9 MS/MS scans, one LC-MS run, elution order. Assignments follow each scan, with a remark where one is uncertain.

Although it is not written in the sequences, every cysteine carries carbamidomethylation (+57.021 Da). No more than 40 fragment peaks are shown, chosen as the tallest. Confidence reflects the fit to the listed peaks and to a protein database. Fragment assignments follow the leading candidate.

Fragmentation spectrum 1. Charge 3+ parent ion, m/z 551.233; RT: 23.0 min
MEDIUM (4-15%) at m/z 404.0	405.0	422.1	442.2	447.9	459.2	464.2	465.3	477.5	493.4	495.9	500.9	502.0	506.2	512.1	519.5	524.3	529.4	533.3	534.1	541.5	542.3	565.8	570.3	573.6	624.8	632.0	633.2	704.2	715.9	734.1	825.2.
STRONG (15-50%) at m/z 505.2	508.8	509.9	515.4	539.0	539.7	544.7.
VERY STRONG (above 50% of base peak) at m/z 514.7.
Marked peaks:
mz,ion
404.0,y3
459.2,b7^2
505.2,y4
506.2,y4 13C
509.9,b8^2
512.1,b4
570.3,y9^2
573.6,b9^2
633.2,y5
704.2,b11^2
734.1,y6
Best hit: CHTIMNCTQTCPK isolated at M+1 - 85%
PTMs: only the fixed ones | Order taken from the database: C1-I4, M5-C7, P12-K13

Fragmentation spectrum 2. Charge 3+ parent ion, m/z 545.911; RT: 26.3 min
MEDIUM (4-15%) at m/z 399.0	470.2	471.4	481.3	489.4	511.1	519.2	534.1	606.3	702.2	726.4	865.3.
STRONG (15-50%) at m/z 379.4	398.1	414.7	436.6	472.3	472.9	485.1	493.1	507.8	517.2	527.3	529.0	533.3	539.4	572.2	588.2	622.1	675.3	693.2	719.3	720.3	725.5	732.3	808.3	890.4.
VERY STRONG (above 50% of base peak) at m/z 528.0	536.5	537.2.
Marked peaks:
mz,ion
379.4,b7^2
414.7,b8^2
472.3,b9^2
493.1,y5
507.8,b10^2
533.3,y11-H2O^2
572.2,b11^2
622.1,y6
675.3,y7-H2O
693.2,y7
702.2,b14^2
808.3,y8
Best hit: RHSGDFGADAQ[Deamidated]GAMSK - 90%
PTMs: deamidation on Q11 | Order taken from the database: R1-G7, G12-M14, S15-K16

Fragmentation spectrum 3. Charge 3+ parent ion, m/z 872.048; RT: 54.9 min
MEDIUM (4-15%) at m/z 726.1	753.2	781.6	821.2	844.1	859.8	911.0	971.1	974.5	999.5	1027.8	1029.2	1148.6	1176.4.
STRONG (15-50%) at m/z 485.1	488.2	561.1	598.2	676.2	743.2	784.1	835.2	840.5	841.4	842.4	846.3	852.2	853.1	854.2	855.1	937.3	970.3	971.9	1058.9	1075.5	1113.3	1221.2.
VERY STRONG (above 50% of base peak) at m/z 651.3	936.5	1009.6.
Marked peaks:
mz,ion
488.2,y4
743.2,b8
821.2,b17^2
936.5,y17^2
971.9,y18^2
999.5,b20^2
Best hit: EEAAEAAAPASQN[Deamidated]GDDLENLEDPEK - 60%; EEAAEAAAPASQNGDDLEN[Deamidated]LEDPEK - 10%; EEAAEAAAPASQ[Deamidated]NGDDLENLEDPEK - 5%
The site of the modification is ambiguous.

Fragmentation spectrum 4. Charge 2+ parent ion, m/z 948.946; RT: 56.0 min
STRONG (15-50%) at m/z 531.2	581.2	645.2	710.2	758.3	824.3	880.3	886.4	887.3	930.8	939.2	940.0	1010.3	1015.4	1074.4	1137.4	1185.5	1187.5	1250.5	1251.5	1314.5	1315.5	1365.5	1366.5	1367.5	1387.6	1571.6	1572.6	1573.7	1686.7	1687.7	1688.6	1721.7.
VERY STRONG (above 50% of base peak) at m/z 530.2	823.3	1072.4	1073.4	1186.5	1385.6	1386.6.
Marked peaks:
mz,ion
530.2,y4
531.2,y4 13C
581.2,b6
645.2,y5
710.2,b7
758.3,y6
823.3,b8
880.3,b9
887.3,y7
939.2,precursor-H2O^2
1073.4,y9
1074.4,y9 13C
1186.5,y10
1187.5,y10 13C
1251.5,b12
1315.5,y11
1366.5,b13
1367.5,b13 13C
1386.6,y12
1387.6,y12 13C
1572.6,y14
1573.7,y14 13C
1687.7,y15
1688.6,y15 13C
1721.7,b16
Best hit: HADSVAELGEQ[Deamidated]IDNLQR isolated at M+1 - 80%; HADSVAELGEQIDN[Deamidated]LQR isolated at M+1 - 10%

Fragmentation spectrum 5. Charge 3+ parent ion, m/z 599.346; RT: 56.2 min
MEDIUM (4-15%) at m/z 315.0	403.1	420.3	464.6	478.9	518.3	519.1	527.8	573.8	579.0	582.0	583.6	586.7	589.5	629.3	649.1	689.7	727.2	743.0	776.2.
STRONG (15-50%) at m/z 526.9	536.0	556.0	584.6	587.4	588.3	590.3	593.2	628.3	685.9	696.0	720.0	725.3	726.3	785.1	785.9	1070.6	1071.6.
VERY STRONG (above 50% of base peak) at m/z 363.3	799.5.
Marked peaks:
mz,ion
363.3,y7^2
420.3,y8^2
478.9,b8^2
526.9,b9-H2O^2
536.0,b9^2
584.6,b10^2
628.3,y6
629.3,y6 13C
689.7,b12^2
725.3,y7
726.3,y7 13C
785.1,y14^2
1070.6,b9
1071.6,b9 13C
Best hit: ILIRPLYSNPPLN[Deamidated]GAR isolated at M+1 - 90%
PTMs: deamidation on N13 | Order taken from the database: I3-S8, P11-L12, N13-R16

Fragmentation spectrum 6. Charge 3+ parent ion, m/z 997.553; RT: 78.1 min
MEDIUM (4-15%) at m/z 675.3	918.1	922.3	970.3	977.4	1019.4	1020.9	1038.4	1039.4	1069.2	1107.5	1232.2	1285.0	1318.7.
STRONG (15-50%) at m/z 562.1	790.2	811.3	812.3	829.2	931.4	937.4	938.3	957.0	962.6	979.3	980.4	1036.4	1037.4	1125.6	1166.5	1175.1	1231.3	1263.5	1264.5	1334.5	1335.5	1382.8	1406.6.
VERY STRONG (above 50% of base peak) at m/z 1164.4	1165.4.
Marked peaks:
mz,ion
675.3,y6-NH3
931.4,y9
962.6,y18^2
1019.4,y19^2
1125.6,y21^2
1175.1,y22^2
1231.3,y23^2
1285.0,b25^2
Best hit: LLGNMIVIVLGHHLGKDFTPAAQAAFQK isolated at M+1 - 20%; LLGN[Deamidated]MIVIVLGHHLGKDFTPAAQAAFQK - 5%; LLGNMIVIVLGHHLGKDFTPAAQ[Deamidated]AAFQK - 5%; LLGNMIVIVLGHHLGKDFTPAAQAAFQ[Deamidated]K - 5%

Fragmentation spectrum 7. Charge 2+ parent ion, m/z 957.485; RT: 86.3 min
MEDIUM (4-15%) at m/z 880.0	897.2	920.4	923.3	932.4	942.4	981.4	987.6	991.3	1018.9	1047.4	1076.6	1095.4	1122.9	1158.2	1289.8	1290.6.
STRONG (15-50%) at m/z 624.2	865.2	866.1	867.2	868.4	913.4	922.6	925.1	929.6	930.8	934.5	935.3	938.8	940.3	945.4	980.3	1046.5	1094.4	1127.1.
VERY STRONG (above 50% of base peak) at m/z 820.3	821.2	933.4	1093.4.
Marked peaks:
mz,ion
624.2,y6
820.3,y8
821.2,y8 13C
867.2,b7
933.4,y9
934.5,y9 13C
980.3,b8
981.4,b8 13C
1046.5,y10
1047.4,y10 13C
1093.4,b9
1094.4,b9 13C
Best hit: LAM[Oxidation]QEFMILPVGASSFR isolated at M+1 - 40%; LAMQ[Deamidated]EFM[Oxidation]ILPVGASSFR - 15%

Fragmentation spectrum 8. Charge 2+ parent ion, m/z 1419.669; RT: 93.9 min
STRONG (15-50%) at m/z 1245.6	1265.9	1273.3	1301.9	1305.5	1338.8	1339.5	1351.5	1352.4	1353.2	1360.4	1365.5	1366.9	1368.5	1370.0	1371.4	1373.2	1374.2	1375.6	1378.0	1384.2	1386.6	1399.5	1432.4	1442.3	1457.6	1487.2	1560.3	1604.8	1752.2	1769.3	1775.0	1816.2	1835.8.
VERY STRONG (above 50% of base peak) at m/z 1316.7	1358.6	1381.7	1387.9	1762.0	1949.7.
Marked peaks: no ion series assigned
Best hit: none found

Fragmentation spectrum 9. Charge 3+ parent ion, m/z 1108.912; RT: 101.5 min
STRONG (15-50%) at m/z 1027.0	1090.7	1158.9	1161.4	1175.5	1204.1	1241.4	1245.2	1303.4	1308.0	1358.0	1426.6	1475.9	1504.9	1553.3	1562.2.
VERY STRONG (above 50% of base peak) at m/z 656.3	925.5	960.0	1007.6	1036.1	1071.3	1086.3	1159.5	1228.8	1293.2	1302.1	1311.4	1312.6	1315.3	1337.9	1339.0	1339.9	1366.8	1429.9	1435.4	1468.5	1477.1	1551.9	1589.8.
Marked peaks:
mz,ion
925.5,b11
960.0,y18^2
1007.6,y9
1159.5,b25^2
1228.8,y24^2
1589.8,b33^2
Best hit: LGGGMPGLGQGPPTDAPAVDTAEQVYISSLALLK isolated at M+1 - 45%; LGGGMPGLGQGPPTDAPAVDTAEQ[Deamidated]VYISSLALLK - 10%

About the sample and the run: The protease used was trypsin. Fragmented by CID. Fragment m/z values are accurate only to about 0.5.